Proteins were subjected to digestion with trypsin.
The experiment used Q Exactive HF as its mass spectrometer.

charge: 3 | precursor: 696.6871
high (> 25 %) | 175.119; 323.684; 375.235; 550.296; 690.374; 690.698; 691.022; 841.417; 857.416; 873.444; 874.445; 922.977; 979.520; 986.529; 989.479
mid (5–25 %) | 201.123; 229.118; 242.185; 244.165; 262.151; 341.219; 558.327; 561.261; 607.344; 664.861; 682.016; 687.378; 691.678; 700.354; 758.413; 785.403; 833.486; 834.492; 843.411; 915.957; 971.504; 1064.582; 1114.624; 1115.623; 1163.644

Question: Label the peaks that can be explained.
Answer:
mz,ion
175.119,y(1)
262.151,y(2)
375.235,y(3)
323.684,y(5)++
550.296,y(9)++
700.354,y(12)++
785.403,y(14)++
915.957,y(16)++
874.445,b(8)
989.479,b(9)
857.416,b(15)++
841.417,y(7)-NH3
691.022,prec-NH3+++
201.123,int(LS)
229.118,int(DI)

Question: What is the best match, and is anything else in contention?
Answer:
- TRNFGIGQDIQPDRDLSR, probability 0.90

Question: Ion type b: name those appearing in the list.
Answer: b8, b9 and b15.

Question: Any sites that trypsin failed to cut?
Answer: The peptide has 2, after R2 and R14.

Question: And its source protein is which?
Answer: 60S ribosomal protein L7a (A0A7M6UVP5), residues 38 to 55.

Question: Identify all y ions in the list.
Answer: y1, y2, y3, y5, y9, y12, y14 and y16.